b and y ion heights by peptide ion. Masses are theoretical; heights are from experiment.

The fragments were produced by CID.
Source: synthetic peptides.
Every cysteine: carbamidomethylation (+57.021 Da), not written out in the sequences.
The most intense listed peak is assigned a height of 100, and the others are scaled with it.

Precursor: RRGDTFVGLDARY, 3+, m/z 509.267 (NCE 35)
- 243.1326, 18 b4++
- 293.6564, 1 b5++
- 367.1906, 2 b6++
- 409.2194, 38 y3
- 416.7249, 4 b7++
- 445.2356, 3 b8++
- 501.7776, 1 b9++
- 524.2463, 2 y4
- 559.2911, 100 b10++
- 694.3519, 7 y6
- 733.3740, 2 b6
- 793.4203, 2 y7
- 1041.5364, 6 y9

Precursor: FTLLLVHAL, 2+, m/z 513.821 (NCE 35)
- 203.1390, 12 y2
- 249.1234, 48 b2
- 340.1979, 59 y3
- 362.2074, 14 b3
- 389.7629, 9 y7++
- 412.7551, 3 b7++
- 439.2664, 100 y4
- 440.2867, 83 y8++
- 448.2737, 62 b8++
- 475.2915, 36 b4
- 552.3504, 72 y5
- 588.3755, 29 b5
- 665.4344, 50 y6
- 687.4440, 17 b6
- 778.5186, 52 y7
- 824.5029, 7 b7
- 879.5662, 2 y8
- 895.5400, 3 b8

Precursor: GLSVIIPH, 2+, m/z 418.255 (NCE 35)
- 156.0768, 2 y1
- 171.1128, 19 b2
- 240.1525, 2 y4++
- 253.1295, 12 y2
- 258.1448, 12 b3
- 333.2027, 33 y6++
- 357.2133, 29 b4
- 366.2136, 39 y3
- 389.7447, 4 y7++
- 470.2973, 35 b5
- 479.2976, 100 y4
- 578.3661, 20 y5
- 583.3813, 9 b6
- 665.3981, 69 y6

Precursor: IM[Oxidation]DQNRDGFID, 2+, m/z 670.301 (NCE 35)
- 247.1288, 11 y2
- 261.1267, 6 b2
- 376.1537, 2 b3
- 394.1973, 2 y3
- 451.2187, 2 y4
- 473.7060, 3 b8++
- 482.7278, 4 y8++
- 504.2122, 7 b4
- 540.2413, 3 y9++
- 547.2402, 70 b9++
- 566.2457, 4 y5
- 603.7822, 100 b10++
- 613.7590, 9 y10++
- 618.2552, 5 b5
- 722.3468, 4 y6
- 774.3563, 11 b6
- 836.3897, 6 y7
- 889.3832, 7 b7
- 946.4047, 7 b8
- 964.4483, 5 y8
- 1079.4752, 21 y9
- 1093.4731, 53 b9

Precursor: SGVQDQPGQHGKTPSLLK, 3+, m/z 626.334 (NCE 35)
- 244.1292, 17 b3
- 260.1969, 2 y2
- 372.1878, 10 b4
- 373.2809, 3 y3
- 393.7578, 1 y7++
- 422.2686, 2 y8++
- 460.3130, 1 y4
- 487.2147, 18 b5
- 490.7980, 10 y9++
- 517.7361, 2 b10++
- 546.2469, 4 b11++
- 557.3657, 8 y5
- 583.3380, 11 y11++
- 610.2944, 2 b12++
- 615.2733, 17 b6
- 631.8644, 17 y12++
- 658.4134, 7 y6
- 660.8182, 2 b13++
- 695.8937, 34 y13++
- 753.4072, 100 y14++
- 786.5084, 2 y7
- 809.4026, 84 b16++
- 817.4365, 87 y15++
- 843.5298, 8 y8
- 865.9446, 9 b17++
- 866.9706, 8 y16++
- 895.4814, 2 y17++
- 897.4061, 2 b9
- 980.5887, 3 y9
- 1034.4650, 1 b10

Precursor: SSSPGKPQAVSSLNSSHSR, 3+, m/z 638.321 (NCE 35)
- 200.1086, 1 y3++
- 243.6246, 2 y4++
- 262.1034, 6 b3
- 344.1621, 2 y6++
- 359.1561, 1 b4
- 399.2099, 8 y3
- 400.7041, 7 y7++
- 420.7141, 3 b9++
- 444.2201, 6 y8++
- 470.2484, 6 b10++
- 486.2419, 10 y4
- 487.7361, 16 y9++
- 513.7643, 3 b11++
- 537.2703, 6 y10++
- 544.2725, 5 b6
- 573.2739, 23 y5
- 613.8224, 4 b13++
- 670.8439, 3 b14++
- 685.3445, 40 y13++
- 687.3169, 51 y6
- 714.3599, 3 b15++
- 749.3920, 4 y14++
- 769.3839, 5 b8
- 777.9028, 11 y15++
- 800.4009, 12 y7
- 826.4291, 100 y16++
- 840.4210, 10 b9
- 869.9452, 29 y17++
- 887.4330, 13 y8
- 939.4894, 8 b10
- 974.4650, 27 y9
- 1026.5215, 3 b11
- 1073.5334, 3 y10
- 1113.5535, 3 b12
- 1226.6376, 2 b13
- 1369.6819, 1 y13

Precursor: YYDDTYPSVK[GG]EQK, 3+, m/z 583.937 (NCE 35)
- 275.1714, 3 y2
- 323.6796, 1 y4++
- 327.1339, 22 b2
- 373.2138, 3 y5++
- 404.2140, 4 y3
- 416.7298, 2 y6++
- 442.1609, 8 b3
- 465.2562, 61 y7++
- 546.7878, 19 y8++
- 557.1878, 10 b4
- 597.3117, 8 y9++
- 646.3519, 18 y4
- 654.8251, 10 y10++
- 658.2355, 11 b5
- 673.7986, 2 b10++
- 712.3386, 100 y11++
- 738.3199, 4 b11++
- 745.4203, 6 y5
- 793.8703, 43 y12++
- 802.3492, 2 b12++
- 821.2988, 15 b6
- 832.4523, 7 y6
- 929.5051, 27 y7
- 1005.3836, 1 b8
- 1092.5684, 1 y8

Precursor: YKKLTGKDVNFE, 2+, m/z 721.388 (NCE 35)
- 292.1656, 21 b2
- 295.1288, 13 y2
- 409.1718, 4 y3
- 410.2580, 1 b7++
- 420.2605, 8 b3
- 508.2402, 6 y4
- 517.3057, 4 b9++
- 533.3446, 22 b4
- 574.3271, 35 b10++
- 575.8088, 31 y10++
- 623.2672, 3 y5
- 634.3923, 36 b5
- 639.8563, 26 y11++
- 647.8613, 100 b11++
- 691.4138, 8 b6
- 751.3621, 5 y6
- 808.3835, 32 y7
- 819.5087, 19 b7
- 909.4312, 54 y8
- 934.5356, 17 b8
- 1022.5153, 46 y9
- 1033.6040, 24 b9
- 1147.6470, 17 b10
- 1150.6102, 54 y10

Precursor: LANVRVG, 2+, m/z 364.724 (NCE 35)
- 175.1077, 16 y2
- 185.1284, 40 b2
- 215.6423, 5 y4++
- 272.6637, 5 y5++
- 277.6741, 2 b5++
- 299.1714, 7 b3
- 308.1823, 1 y6++
- 327.2083, 17 b6++
- 331.2088, 13 y3
- 398.2398, 4 b4
- 430.2773, 13 y4
- 544.3202, 100 y5
- 554.3409, 9 b5
- 615.3573, 12 y6

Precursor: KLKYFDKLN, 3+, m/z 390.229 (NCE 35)
- 133.0608, 5 y1
- 242.1863, 6 b2
- 245.1370, 5 y4++
- 246.1448, 2 y2
- 318.6712, 16 y5++
- 340.7101, 3 b5++
- 370.2813, 64 b3
- 374.2398, 5 y3
- 398.2236, 3 b6++
- 400.2029, 6 y6++
- 464.2504, 16 y7++
- 489.2667, 22 y4
- 520.7924, 100 y8++
- 636.3351, 8 y5
- 795.4399, 3 b6
- 799.3985, 11 y6

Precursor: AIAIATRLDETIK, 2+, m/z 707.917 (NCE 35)
- 256.1656, 13 b3
- 260.1969, 8 y2
- 349.2214, 2 b7++
- 359.7027, 2 y6++
- 361.2445, 22 y3
- 369.2496, 5 b4
- 405.7634, 2 b8++
- 437.7533, 2 y7++
- 440.2867, 4 b5
- 488.2771, 2 y8++
- 490.2871, 44 y4
- 523.7957, 11 y9++
- 527.7982, 3 b10++
- 541.3344, 4 b6
- 578.3220, 11 b11++
- 580.3377, 22 y10++
- 605.3141, 9 y5
- 615.8563, 44 y11++
- 634.8641, 3 b12++
- 672.3983, 10 y12++
- 697.4355, 9 b7
- 718.3981, 9 y6
- 810.5196, 13 b8
- 874.4993, 6 y7
- 925.5466, 100 b9
- 975.5469, 16 y8
- 1046.5841, 29 y9
- 1054.5891, 57 b10
- 1155.6368, 44 b11
- 1159.6681, 15 y10
- 1230.7052, 15 y11
- 1268.7208, 64 b12

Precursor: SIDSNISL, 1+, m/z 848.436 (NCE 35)
- 316.1503, 3 b3
- 403.1823, 2 b4
- 446.2609, 2 y4
- 517.2253, 13 b5
- 533.2930, 4 y5
- 630.3093, 100 b6
- 648.3199, 4 y6
- 717.3414, 26 b7

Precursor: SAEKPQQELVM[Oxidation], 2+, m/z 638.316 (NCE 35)
- 265.1216, 27 y2
- 288.1190, 8 b3
- 378.2057, 15 y3
- 416.2140, 17 b4
- 449.7169, 4 b8++
- 494.7602, 1 y8++
- 506.2589, 27 b9++
- 507.2483, 9 y4
- 513.2667, 2 b5
- 555.7931, 24 b10++
- 559.2816, 11 y9++
- 594.8001, 2 y10++
- 769.3839, 14 b7
- 860.4182, 40 y7
- 898.4265, 25 b8
- 988.5132, 8 y8
- 1011.5106, 57 b9
- 1110.5790, 100 b10
- 1117.5558, 2 y9